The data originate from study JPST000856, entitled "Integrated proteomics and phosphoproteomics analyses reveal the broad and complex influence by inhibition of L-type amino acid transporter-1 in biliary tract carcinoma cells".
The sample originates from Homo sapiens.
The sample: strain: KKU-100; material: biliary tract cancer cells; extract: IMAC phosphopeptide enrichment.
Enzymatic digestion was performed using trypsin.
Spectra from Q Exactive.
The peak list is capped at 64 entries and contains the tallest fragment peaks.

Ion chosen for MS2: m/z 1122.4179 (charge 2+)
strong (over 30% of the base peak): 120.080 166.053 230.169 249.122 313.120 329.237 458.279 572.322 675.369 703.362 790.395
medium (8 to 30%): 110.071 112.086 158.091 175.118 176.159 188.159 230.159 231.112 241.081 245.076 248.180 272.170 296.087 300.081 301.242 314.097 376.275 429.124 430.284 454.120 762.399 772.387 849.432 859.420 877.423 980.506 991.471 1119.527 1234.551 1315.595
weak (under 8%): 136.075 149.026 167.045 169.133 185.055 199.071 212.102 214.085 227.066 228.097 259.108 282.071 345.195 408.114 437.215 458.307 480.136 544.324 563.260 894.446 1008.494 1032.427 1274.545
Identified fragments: 166.053 y1 +M[Oxidation], 313.120 y2 +F, 329.237 b1 +[TMT6plex]-V, 458.279 b2 +E, 572.322 b3 +N, 703.362 b4 +M, 790.395 b5 +S, 877.423 b6 +S, 991.471 b7 +N, 1119.527 b8 +Q, 1234.551 b9 +D, 249.122 y2-CH4SO, 772.387 b5-H2O, 859.420 b6-H2O, 1274.545 b10-NH3, 301.242 a1, 430.284 a2, 544.324 a3, 675.369 a4, 762.399 a5, 849.432 a6, 227.066 internal-DE-H2O, 245.076 internal-DE, 120.080 F immonium, 230.169 cleaved tag
Sequence: [TMT6plex]-VENMSSNQDGNDS[Phospho]DEFM[Oxidation] - 99%
Calculated mass: 2242.8235 Da
Precursor mass error: -1.0 ppm
Matched intensity: 68%
Bonds covered: 11 of 16
Measured neutral mass: 2242.821 Da
Residues whose order the peaks leave open: G10-E15